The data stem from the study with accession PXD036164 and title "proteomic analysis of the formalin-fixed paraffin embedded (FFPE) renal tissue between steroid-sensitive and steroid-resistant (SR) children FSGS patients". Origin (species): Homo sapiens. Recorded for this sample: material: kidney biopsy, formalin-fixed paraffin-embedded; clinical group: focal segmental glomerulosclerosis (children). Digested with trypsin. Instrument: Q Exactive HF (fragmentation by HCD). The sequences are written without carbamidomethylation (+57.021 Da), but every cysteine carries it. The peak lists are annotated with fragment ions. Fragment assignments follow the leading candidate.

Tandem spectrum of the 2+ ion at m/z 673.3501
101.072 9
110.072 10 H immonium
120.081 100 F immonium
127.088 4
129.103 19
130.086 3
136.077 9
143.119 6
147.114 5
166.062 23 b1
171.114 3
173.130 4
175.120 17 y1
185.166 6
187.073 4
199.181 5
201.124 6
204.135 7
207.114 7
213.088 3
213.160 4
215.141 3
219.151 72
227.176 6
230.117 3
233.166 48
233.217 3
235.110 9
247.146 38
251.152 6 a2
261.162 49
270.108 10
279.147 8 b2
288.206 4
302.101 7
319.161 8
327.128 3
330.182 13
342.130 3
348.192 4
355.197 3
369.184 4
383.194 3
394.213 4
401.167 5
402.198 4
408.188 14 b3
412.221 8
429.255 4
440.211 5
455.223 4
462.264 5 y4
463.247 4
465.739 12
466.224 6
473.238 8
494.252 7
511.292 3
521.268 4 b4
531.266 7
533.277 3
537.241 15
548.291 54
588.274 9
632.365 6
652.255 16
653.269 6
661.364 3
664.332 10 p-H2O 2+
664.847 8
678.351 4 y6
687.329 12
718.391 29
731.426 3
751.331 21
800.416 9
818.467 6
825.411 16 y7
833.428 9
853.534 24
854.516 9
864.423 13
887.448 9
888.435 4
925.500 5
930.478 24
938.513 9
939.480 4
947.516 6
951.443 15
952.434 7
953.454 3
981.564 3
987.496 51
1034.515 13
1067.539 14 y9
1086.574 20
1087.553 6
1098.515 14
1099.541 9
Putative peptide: (+27.99)-HIEIFTDLSSR - 50%
Measured neutral mass: 1344.686 Da